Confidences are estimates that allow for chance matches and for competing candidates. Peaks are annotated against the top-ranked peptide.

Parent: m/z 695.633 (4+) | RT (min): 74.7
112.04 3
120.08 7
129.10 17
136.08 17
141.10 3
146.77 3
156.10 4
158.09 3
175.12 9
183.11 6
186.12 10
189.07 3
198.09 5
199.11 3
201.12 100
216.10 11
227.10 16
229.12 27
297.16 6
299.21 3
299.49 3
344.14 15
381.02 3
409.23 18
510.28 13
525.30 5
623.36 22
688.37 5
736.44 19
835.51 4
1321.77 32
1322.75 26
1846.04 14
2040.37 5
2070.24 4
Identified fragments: 175.12 -> y1 +R, 409.23 -> y3 +PH, 510.28 -> y4 +T, 623.36 -> y5 +L, 736.44 -> y6 +L, 835.51 -> y7 +V, 1321.77 -> y11, 1846.04 -> y16, 229.12 -> b2 +DI, 344.14 -> b3 +D, 158.09 -> y1-NH3, 201.12 -> a2, 186.12 -> GK internal, 198.09 -> NT-H2O internal, 199.11 -> TP internal, 216.10 -> NT internal, 227.10 -> PE internal, 299.21 -> LGK internal, 525.30 -> PELGK internal, 120.08 -> imm. F, 136.08 -> imm. Y
Hits:
1. DIDLNTVYPELGKPLFEVLLTPHR (90%)
PTMs: none
Matched intensity: 80%
Bonds covered: 10 of 23
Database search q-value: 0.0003
Protein: Phosphoribosylformylglycinamidine cyclo-ligase (purM, S5ZPE2)
Residues: 207-230
Neutral mass: 2778.503 Da
Residues whose order the peaks leave open: D1-I2, L4-Y8, P9-K13, P14-E17, P22-H23

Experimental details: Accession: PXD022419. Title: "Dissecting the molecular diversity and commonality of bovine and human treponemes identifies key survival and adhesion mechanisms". Enzyme used for proteolysis: trypsin. Source instrument: Q Exactive.